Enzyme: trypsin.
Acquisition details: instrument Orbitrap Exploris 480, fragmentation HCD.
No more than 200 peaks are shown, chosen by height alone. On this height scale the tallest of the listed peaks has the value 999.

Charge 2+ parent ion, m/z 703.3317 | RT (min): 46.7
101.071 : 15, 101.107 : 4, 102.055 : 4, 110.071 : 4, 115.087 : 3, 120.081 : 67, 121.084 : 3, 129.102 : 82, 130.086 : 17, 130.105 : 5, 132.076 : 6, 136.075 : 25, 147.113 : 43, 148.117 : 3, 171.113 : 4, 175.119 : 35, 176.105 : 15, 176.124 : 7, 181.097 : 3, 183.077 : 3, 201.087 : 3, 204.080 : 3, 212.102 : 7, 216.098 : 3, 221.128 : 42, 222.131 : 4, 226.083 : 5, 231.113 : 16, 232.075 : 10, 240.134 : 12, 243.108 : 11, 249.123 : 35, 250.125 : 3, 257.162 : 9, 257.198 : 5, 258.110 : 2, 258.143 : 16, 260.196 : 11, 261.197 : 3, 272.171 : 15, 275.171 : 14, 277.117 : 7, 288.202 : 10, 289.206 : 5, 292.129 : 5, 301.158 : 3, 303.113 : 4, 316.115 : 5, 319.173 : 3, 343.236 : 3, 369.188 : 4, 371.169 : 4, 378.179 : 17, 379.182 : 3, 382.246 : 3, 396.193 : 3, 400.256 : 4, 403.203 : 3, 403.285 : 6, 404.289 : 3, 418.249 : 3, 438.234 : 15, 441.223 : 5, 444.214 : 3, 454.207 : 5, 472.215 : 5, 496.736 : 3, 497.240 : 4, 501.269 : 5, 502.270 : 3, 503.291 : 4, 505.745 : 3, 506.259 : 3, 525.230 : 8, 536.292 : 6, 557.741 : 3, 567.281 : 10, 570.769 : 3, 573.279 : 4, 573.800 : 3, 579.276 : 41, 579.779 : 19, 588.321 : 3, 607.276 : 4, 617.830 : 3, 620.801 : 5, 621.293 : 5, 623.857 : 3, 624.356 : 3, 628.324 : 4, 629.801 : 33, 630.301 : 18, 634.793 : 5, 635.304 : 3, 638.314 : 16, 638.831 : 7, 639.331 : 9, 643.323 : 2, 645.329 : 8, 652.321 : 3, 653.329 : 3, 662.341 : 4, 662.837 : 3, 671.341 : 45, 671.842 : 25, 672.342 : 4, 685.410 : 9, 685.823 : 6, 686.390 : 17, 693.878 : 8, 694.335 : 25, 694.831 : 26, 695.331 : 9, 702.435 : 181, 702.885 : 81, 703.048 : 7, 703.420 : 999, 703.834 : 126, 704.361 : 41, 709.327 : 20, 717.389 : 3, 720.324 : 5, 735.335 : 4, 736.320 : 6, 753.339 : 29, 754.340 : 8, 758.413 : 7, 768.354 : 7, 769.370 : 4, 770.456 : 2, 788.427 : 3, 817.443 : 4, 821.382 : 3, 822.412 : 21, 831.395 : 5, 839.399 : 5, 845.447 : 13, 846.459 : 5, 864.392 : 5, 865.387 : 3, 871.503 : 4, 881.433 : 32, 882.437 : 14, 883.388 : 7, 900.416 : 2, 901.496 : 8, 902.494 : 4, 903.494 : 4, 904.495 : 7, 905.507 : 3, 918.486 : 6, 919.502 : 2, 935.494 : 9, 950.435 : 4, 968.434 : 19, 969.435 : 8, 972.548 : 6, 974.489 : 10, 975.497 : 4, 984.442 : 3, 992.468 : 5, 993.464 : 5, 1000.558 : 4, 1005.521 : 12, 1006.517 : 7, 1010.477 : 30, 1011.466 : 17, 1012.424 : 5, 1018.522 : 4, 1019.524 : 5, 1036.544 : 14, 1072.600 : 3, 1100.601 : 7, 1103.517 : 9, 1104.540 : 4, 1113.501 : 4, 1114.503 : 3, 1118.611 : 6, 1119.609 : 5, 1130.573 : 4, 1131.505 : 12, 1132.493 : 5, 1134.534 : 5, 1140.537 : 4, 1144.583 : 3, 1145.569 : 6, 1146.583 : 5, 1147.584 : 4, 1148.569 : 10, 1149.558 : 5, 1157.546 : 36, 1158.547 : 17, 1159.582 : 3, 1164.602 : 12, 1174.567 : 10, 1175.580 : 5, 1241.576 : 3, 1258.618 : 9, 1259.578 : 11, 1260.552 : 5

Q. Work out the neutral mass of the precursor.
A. That works out to 1404.649 Da: (m/z − 1.00728) × 2.

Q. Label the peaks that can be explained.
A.
ion	m/z
Imm-Q	101.071
Imm-K	101.107
Imm-E	102.055
Imm-F	120.081
Imm-F isotope	121.084
y1-H2O+	129.102
y1-NH3+	130.086
y1-H2O+ isotope	130.105
Imm-Y	136.075
y1+	147.113
y1+ isotope	148.117
internal AE-H2O	183.077
internal AE	201.087
a2+	221.128
a2+ isotope	222.131
b2-H2O+	231.113
b2+	249.123
b2+ isotope	250.125
y2-H2O+	257.162
y2-NH3+	258.143
y2+	275.171
internal FE	277.117
internal YQ	292.129
internal DAE	316.115
b3-H2O+	378.179
b3-H2O+ isotope	379.182
b3+	396.193
y3+	438.234
y7++	441.223
y8-H2O++	496.736
a4+	497.240
y8++	505.745
internal TFEK	506.259
b4+	525.230
b9-NH3++	557.741
y4+	567.281
y9-NH3++	570.769
y9++	579.276
y9++ isotope	579.779
y10-H2O++	620.801
y5-NH3+	621.293
y10++	629.801
y10++ isotope	630.301
y5+	638.314
precursor-H2O++	694.335
precursor-H2O++ isotope	694.831
precursor-H2O++ 2nd isotope	695.331
y6-H2O+	735.335
y6-NH3+	736.320
y6+	753.339
y6+ isotope	754.340
b6+	768.354
b7-H2O+	821.382
b7+	839.399
y7+	881.433
y7+ isotope	882.437
b8-H2O+	950.435
b8+	968.434
b8+ isotope	969.435
y8-H2O+	992.468
y8-H2O+ isotope	993.464
y8+	1010.477
b9+	1131.505
y9+	1157.546
y9+ isotope	1158.547
y10-NH3+	1241.576

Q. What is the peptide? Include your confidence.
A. FTFEKDAEYQK (confidence 0.99)

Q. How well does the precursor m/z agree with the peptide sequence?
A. The calculated value is m/z 703.3353, and the resulting error is -5.2 ppm.

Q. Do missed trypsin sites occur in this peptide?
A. Missed cleavage count: 1; located after K5.

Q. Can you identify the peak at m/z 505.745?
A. That's y8++ at m/z 505.745, in other words the last 8 residues (EKDAEYQK), charge 2+.

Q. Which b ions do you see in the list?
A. b2, b3, b4, b6, b7, b8 and b9.